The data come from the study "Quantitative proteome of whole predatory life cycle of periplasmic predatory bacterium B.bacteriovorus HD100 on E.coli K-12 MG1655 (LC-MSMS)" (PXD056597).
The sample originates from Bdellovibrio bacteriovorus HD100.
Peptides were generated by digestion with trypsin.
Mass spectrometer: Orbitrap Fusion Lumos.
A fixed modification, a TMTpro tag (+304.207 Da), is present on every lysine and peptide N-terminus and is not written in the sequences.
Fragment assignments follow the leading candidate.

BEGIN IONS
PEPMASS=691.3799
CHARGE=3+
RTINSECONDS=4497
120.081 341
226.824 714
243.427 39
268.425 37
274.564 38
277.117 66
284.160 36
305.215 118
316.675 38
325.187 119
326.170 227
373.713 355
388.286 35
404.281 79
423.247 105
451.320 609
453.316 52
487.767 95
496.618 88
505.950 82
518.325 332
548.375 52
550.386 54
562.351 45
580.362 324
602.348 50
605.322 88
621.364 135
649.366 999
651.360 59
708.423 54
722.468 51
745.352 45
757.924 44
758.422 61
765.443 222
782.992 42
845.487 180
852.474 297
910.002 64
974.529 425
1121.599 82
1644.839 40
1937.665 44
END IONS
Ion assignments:
  120.081 imm F
  277.117 EF internal
  305.215 cleaved tag
  326.170 PVE internal
  404.281 b1
  451.320 y1
  518.325 b2
  562.351 y2-H2O
  580.362 y2
  605.322 y8-H2O(2+)
  649.366 b3
  708.423 y3
  765.443 y4
  845.487 b5
  852.474 y5
  974.529 b6
  1121.599 b7
Leading candidate: VNMPVEFVSGQEK
Match probability: 99%
Modifications: only the fixed ones
Monoisotopic mass: 2071.1269 Da
Precursor mass error: -4.4 ppm
Bonds covered: 11 of 12
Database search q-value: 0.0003
Species: Bdellovibrio bacteriovorus
Order taken from the database: P4-V5